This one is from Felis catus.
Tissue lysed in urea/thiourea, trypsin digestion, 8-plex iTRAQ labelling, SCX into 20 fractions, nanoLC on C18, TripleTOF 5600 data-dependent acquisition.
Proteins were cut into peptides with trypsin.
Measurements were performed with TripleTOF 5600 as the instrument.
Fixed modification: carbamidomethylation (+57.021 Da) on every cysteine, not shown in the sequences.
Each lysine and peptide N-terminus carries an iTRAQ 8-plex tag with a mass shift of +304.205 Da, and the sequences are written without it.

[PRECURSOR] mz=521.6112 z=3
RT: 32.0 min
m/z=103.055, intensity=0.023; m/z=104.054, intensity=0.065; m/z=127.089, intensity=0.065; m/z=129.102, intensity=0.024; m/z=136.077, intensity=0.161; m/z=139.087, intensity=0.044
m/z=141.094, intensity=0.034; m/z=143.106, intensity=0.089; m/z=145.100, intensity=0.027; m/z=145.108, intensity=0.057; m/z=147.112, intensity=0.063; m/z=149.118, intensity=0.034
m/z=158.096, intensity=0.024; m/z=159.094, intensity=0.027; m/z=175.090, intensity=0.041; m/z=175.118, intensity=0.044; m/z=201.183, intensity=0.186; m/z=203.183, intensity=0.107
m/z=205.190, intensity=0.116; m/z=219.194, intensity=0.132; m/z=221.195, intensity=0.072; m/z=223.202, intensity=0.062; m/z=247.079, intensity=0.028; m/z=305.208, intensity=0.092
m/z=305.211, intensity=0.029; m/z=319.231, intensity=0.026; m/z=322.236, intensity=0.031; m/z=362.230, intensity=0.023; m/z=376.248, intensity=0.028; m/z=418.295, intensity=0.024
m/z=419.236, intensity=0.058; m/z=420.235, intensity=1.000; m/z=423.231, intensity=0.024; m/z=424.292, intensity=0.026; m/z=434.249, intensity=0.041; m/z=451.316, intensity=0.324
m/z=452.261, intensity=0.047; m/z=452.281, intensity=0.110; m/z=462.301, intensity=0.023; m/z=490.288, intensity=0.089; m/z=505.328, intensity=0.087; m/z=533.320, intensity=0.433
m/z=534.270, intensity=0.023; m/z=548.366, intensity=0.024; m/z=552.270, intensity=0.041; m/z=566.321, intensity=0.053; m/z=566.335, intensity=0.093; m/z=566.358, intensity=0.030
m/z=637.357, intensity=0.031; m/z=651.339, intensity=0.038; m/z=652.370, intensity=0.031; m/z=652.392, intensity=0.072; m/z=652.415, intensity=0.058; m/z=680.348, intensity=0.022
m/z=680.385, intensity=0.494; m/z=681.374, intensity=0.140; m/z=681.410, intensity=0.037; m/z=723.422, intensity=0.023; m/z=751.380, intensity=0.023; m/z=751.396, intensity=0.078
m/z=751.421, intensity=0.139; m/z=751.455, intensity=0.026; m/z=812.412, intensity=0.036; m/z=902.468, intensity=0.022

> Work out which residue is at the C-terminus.
Lysine, written K.

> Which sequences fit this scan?
DIFAMDDK
Conf.: firm

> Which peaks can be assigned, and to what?
* 420.235 = b1
* 680.385 = b3
* 533.320 = b2
* 451.316 = y1
* 681.374 = y3
* 751.421 = b4
* 566.335 = y2
* 505.328 = a2
* 652.392 = a3
* 104.054 = M immonium
* 812.412 = y4
* 305.211 = whole tag

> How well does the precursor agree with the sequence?
The error is -9.8 ppm relative to the theoretical m/z of 521.6163.

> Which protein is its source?
Succinate--CoA ligase [ADP-forming] subunit beta, mitochondrial (SUCLG2, A0ABI7W6B3), residues 272 to 279.